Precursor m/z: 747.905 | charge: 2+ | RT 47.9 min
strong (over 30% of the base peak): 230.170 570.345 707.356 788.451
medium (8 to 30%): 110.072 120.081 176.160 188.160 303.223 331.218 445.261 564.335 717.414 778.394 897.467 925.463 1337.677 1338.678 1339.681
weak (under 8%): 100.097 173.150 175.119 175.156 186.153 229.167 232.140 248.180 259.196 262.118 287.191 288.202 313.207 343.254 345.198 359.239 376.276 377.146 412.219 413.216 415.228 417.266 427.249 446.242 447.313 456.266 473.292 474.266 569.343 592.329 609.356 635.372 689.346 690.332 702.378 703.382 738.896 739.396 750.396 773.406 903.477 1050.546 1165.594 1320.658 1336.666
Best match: (tmt)-TNFDAFPD(-h2o)K(tmt) (0.90)
Chemical formula: C64[13C]8H105N13[15N]2O19
Calculated monoisotopic mass: 1493.7920 Da
Residues whose order the peaks leave open: none
Ion assignments:
m/z 376.276: y1
m/z 473.292: y2
m/z 570.345: y3
m/z 717.414: y4
m/z 788.451: y5
m/z 903.477: y6
m/z 1050.546: y7
m/z 331.218: b1
m/z 445.261: b2
m/z 592.329: b3
m/z 707.356: b4
m/z 778.394: b5
m/z 925.463: b6
m/z 456.266: y2-NH3
m/z 427.249: b2-H2O
m/z 689.346: b4-H2O
m/z 690.332: b4-NH3
m/z 303.223: a1
m/z 417.266: a2
m/z 564.335: a3
m/z 750.396: a5
m/z 897.467: a6
m/z 738.896: precursor-H2O++
m/z 739.396: precursor-NH3++
m/z 262.118: internal NF
m/z 377.146: internal NFD
m/z 120.081: Imm-F
m/z 230.170: intact tag

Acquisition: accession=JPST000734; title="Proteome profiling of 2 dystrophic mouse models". The sample comes from Mus musculus. The sample: strain: C57BL/6 background; material: tibialis anterior muscle; health: mixed: healthy and Duchenne muscular dystrophy models; time: 16 weeks of age; multiplexed genotypes: wild type, mdx, mdx52 (3 mice each); fraction: IEF fraction 31. The proteins were cleaved with trypsin. Spectra were recorded on Q Exactive using HCD fragmentation.